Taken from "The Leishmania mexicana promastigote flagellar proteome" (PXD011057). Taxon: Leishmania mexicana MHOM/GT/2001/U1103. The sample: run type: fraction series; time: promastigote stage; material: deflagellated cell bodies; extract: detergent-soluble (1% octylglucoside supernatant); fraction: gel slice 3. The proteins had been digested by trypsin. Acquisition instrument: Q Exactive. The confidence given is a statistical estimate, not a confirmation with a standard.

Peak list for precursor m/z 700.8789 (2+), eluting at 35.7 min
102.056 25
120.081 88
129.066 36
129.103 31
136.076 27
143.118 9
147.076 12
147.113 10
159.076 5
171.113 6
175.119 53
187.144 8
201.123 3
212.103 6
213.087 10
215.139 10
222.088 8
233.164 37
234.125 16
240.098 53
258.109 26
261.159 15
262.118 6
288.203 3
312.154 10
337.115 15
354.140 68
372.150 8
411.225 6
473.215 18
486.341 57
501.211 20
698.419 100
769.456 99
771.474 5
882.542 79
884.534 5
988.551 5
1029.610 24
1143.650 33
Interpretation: EQNFLAPDVVLR
Reliability: 99%
Mods: none | Matched intensity: 79% | Protein: Vesicle-fusing ATPase (LMXM_27_1070, E9AZ09) | Residues: 507-518 | Organism: Leishmania mexicana | Precursor neutral mass: 1399.743 Da | Order not fixed by the main ion series: E1-Q2, P7-D8
Ions assigned: y1 at 175.119, y2 at 288.203, y4 at 486.341, y6 at 698.419, y7 at 769.456, y8 at 882.542, y9 at 1029.610, y10 at 1143.650, b2 at 258.109, b3 at 372.150, b2-H2O at 240.098, b3-H2O at 354.140, b4-H2O at 501.211, a1 at 102.056, int. PD at 213.087, int. FL-CO at 233.164, int. NF-CO at 234.125, int. FL at 261.159, int. NF at 262.118, int. PDV at 312.154, int. PDVV at 411.225, immonium F at 120.081